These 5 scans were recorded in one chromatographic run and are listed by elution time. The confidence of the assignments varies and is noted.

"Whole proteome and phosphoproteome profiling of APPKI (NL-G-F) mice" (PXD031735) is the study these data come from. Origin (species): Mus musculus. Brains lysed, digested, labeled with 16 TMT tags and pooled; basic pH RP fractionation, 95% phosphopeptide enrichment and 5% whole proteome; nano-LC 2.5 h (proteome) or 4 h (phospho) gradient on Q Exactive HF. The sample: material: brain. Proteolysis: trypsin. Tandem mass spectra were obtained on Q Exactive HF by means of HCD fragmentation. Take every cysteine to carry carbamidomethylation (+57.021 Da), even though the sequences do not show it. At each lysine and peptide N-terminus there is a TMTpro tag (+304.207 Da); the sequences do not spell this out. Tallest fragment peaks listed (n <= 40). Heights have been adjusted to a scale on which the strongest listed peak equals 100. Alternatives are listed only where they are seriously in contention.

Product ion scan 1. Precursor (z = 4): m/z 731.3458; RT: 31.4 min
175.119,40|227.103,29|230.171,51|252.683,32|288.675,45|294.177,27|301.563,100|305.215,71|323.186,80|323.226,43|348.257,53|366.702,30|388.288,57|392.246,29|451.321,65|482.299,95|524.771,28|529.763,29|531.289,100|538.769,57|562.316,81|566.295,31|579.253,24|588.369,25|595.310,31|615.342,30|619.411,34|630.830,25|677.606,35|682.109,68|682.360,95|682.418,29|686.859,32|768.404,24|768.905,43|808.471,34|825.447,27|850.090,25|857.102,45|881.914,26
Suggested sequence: RDS[Phospho]SESQLASTES[Phospho]DKPTTGR as its M+2 isotope
ID confidence: less likely, 35%
Lower-ranked matches: RDS[Phospho]SESQLAS[Phospho]TESDKPTTGR as its M+2 isotope, less likely, 25%; RDS[Phospho]SESQLAST[Phospho]ESDKPTTGR as its M+2 isotope, less likely, 20%; something unlisted, less likely, 20%
The site of the modification is ambiguous.
Ions assigned for the leading candidate: 175.12: y1, 288.68: b2(2+), 305.22: intact tag, 323.19: b3-H3PO4(2+), 366.70: b4-H3PO4(2+), 482.30: y6(2+), 531.29: y5, 538.77: b7-H3PO4(2+), 579.25: b7-NH3(2+), 595.31: b8-H3PO4(2+), 630.83: b9-H3PO4(2+), 768.40: y12-H3PO4(2+), 768.91: y12-H3PO4(2+) 13C

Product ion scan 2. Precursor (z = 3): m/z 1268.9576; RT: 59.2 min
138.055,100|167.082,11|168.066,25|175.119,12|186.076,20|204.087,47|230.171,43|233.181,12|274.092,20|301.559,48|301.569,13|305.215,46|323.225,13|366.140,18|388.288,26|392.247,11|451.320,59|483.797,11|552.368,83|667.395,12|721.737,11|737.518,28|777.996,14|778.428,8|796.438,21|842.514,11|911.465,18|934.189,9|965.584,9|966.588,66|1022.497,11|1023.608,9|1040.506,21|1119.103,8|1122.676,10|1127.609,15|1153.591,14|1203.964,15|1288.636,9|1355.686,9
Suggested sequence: KNDGVKES[Phospho]S[Phospho]ESTNTTIEDEDTK as its M+1 isotope
ID confidence: less likely, 20%
Lower-ranked matches: KNDGVKESS[Phospho]ES[Phospho]TNTTIEDEDTK as its M+1 isotope, less likely, 15%; KNDGVKES[Phospho]SES[Phospho]TNTTIEDEDTK as its M+1 isotope, less likely, 15%; KNDGVKESSES[Phospho]T[Phospho]N[Deamidated]TTIEDEDTK, less likely, 10%; something unlisted, about even, 40%
Ions assigned for the leading candidate: 305.22: intact tag, 451.32: y1, 483.80: b3(2+), 552.37: y2, 667.40: y3, 737.52: b1, 778.00: b6(2+), 778.43: y4-H2O, 796.44: y4, 842.51: b7(2+), 911.47: y5, 966.59: b3, 1022.50: y6-H2O, 1023.61: b4, 1040.51: y6, 1122.68: b5, 1153.59: y7, 1355.69: y9

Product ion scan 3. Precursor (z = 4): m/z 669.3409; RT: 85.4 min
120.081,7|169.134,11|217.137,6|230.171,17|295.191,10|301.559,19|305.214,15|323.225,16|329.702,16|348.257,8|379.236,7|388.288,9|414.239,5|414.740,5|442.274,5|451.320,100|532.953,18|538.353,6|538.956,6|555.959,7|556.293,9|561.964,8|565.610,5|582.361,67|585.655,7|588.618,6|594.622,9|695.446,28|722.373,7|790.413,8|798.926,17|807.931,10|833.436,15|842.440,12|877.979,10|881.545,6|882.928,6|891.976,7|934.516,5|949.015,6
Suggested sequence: QRS[Phospho]VSQERLEDS[Phospho]VLMK as its M+1 isotope
ID confidence: about even, 55%
Lower-ranked matches: QRS[Phospho]VS[Phospho]QERLEDSVLMK as its M+1 isotope, less likely, 30%
The site of the modification is ambiguous.
Species: Mus musculus
Ions assigned for the leading candidate: 295.19: b2(2+), 305.21: intact tag, 329.70: b3-H3PO4(2+), 379.24: b4-H3PO4(2+), 451.32: y1, 582.36: y2, 695.45: y3, 790.41: b10-H2O(2+), 807.93: b11-H3PO4(2+)

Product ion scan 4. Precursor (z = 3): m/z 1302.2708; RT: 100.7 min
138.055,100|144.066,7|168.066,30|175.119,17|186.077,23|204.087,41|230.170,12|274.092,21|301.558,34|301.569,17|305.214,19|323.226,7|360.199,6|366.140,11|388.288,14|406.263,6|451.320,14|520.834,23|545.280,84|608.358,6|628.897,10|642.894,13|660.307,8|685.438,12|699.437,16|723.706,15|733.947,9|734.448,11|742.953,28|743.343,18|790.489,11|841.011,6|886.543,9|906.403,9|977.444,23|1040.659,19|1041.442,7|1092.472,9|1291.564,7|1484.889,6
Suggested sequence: TTTKPFISIT[Phospho]AQSSTES[Phospho]AQDAYM[Oxidation]DGQGQR as its M+1 isotope
ID confidence: less likely, 15%
Lower-ranked matches: TTTKPFIS[Phospho]ITAQSSTES[Phospho]AQDAYM[Oxidation]DGQGQR as its M+1 isotope, less likely, 15%; TTTKPFISIT[Phospho]AQSS[Phospho]TESAQDAYM[Oxidation]DGQGQR as its M+1 isotope, less likely, 10%; TTTKPFISIT[Phospho]AQS[Phospho]STESAQDAYM[Oxidation]DGQGQR as its M+1 isotope, less likely, 10%; something unlisted, about even, 50%
The site of the modification is ambiguous.
Ions assigned for the leading candidate: 175.12: y1, 305.21: intact tag, 360.20: y3, 366.14: IT[Phospho]A internal, 406.26: b1, 520.83: b4(2+), 545.28: y5, 608.36: b3, 642.89: b6(2+), 660.31: y6, 699.44: b7(2+), 733.95: b8-H2O(2+), 734.45: b8-H2O(2+) 13C, 742.95: b8(2+), 743.34: y7-CH4SO, 790.49: b9-H2O(2+), 841.01: b10-H3PO4(2+), 906.40: y8-CH4SO, 977.44: y9-CH4SO, 1040.66: b4, 1041.44: y9, 1092.47: y10-CH4SO, 1291.56: y12-CH4SO, 1484.89: b8

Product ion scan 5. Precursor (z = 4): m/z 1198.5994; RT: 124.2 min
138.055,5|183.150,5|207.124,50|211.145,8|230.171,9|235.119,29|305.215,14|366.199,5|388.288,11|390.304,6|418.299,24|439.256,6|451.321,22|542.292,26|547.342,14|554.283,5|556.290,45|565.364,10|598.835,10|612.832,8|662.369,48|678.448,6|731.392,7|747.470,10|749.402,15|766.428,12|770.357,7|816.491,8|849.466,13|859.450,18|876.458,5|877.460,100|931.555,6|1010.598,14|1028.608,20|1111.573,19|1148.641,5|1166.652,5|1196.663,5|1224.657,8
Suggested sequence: IEDSQPHIPLIDDTDLEEDAALKQNSS[Phospho]PPSS[Phospho]LNK as its M+2 isotope
ID confidence: about even, 50%
Lower-ranked matches: IEDSQPHIPLIDDT[Phospho]DLEEDAALKQNSSPPSS[Phospho]LNK as its M+2 isotope, less likely, 15%; IEDSQPHIPLIDDTDLEEDAALKQNS[Phospho]SPPSS[Phospho]LNK as its M+2 isotope, less likely, 10%; IEDSQPHIPLIDDTDLEEDAALKQNSS[Phospho]PPS[Phospho]SLNK as its M+2 isotope, less likely, 10%; something unlisted, less likely, 15%
The site of the modification is ambiguous.
Species: Mus musculus
Ions assigned for the leading candidate: 183.15: IP-CO internal, 207.12: PH-CO internal, 211.15: IP internal, 235.12: PH internal, 305.22: intact tag, 390.30: a1, 418.30: b1, 439.26: PLID internal, 451.32: y1, 547.34: b2, 554.28: PLIDD internal, 556.29: b7(2+), 565.36: y2, 612.83: b8(2+), 662.37: b3, 678.45: y3, 731.39: b4-H2O, 747.47: y4-H3PO4, 749.40: b4, 849.47: a5, 859.45: b5-H2O, 877.46: b5, 931.56: y6-H3PO4, 1028.61: y7-H3PO4, 1111.57: b7, 1196.66: a8, 1224.66: b8